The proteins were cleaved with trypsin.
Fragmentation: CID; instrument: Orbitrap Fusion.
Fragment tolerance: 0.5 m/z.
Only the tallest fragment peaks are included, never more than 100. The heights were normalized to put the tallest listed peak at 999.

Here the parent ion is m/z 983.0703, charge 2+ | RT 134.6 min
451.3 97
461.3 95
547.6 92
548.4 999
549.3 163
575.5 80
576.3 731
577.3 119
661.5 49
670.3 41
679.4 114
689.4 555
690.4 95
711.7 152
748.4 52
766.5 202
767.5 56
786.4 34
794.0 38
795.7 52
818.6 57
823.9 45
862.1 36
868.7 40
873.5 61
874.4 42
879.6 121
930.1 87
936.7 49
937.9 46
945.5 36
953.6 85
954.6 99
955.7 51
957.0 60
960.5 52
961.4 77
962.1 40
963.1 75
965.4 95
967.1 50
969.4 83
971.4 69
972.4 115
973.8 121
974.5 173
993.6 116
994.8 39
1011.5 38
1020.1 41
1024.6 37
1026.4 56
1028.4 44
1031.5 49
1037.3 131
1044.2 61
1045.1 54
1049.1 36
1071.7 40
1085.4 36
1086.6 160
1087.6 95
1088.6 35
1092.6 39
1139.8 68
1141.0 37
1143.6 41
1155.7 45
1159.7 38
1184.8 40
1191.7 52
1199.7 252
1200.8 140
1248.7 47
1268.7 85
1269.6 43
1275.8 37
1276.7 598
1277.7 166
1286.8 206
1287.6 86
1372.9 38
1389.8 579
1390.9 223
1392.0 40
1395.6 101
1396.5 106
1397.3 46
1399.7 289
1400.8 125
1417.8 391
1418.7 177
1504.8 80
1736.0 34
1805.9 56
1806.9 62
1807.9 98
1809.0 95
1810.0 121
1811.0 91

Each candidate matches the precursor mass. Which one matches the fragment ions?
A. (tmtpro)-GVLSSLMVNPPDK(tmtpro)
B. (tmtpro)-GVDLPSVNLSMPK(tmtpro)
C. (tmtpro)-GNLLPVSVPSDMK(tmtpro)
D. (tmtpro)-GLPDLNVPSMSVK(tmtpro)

(tmtpro)-GVDLPSVNLSMPK(tmtpro) (B).

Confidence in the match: 0.99
Explained peaks: 451.3 [y1] | 461.3 [b2] | 548.4 [y2 or a3] | 576.3 [b3] | 577.3 [b3+i] | 679.4 [y3] | 689.4 [b4] | 690.4 [b4+i] | 748.4 [y4-18] | 766.5 [y4] | 767.5 [y4+i] | 786.4 [b5] | 873.5 [b6] | 874.4 [b6+i] | 879.6 [y5] | 954.6 [b7-18] | 955.7 [b7-18+i] | 993.6 [y6] | 994.8 [y6+i] | 1086.6 [b8] | 1087.6 [b8+i] | 1092.6 [y7] | 1199.7 [b9] | 1200.8 [b9+i] | 1268.7 [b10-18] | 1269.6 [b10-18+i] | 1276.7 [y9] | 1277.7 [y9+i] | 1286.8 [b10] | 1287.6 [b10+i] | 1389.8 [y10] | 1390.9 [y10+i] | 1399.7 [b11-18] | 1417.8 [b11] | 1418.7 [b11+i] | 1504.8 [y11]